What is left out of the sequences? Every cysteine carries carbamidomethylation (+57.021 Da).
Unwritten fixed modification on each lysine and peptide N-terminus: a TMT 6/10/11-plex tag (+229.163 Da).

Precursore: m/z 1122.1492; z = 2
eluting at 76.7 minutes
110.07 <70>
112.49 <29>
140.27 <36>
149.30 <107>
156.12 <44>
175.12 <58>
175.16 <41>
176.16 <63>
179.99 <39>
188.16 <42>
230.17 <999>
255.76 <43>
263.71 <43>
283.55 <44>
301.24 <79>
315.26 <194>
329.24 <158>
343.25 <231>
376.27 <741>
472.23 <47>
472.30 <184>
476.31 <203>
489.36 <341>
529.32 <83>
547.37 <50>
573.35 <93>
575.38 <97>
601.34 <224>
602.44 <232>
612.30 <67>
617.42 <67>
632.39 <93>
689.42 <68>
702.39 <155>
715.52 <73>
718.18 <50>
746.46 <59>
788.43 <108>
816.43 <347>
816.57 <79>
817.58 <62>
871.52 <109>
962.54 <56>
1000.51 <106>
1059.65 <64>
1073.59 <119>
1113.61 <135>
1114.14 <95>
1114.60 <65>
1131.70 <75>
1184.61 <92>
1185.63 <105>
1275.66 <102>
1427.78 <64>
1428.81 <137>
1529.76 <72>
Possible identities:
1) IEETNPSLAQDTIIIK 0.99
Mods: only the fixed ones
Intensity explained: 59%
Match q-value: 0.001
Organism: Mus musculus
Assigned peaks: y1 at 376.27 | y2 at 489.36 | y3 at 602.44 | y4 at 715.52 | y5 at 816.57 | y7 at 1059.65 | b1 at 343.25 | b2 at 472.30 | b3 at 601.34 | b4 at 702.39 | b5 at 816.43 | b7 at 1000.51 | a1 at 315.26 | a3 at 573.35 | a5 at 788.43 | int(PSLAQD) at 612.30 | tag ion at 230.17

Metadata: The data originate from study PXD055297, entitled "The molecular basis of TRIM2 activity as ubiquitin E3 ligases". The study's record names Homo sapiens and Mus musculus. Sample conditions: method: TMT isobaric labelling, high pH reversed-phase fractionation, nanoLC-MS/MS DDA; fraction: fraction 11. Protease: trypsin. Fragmentation = HCD.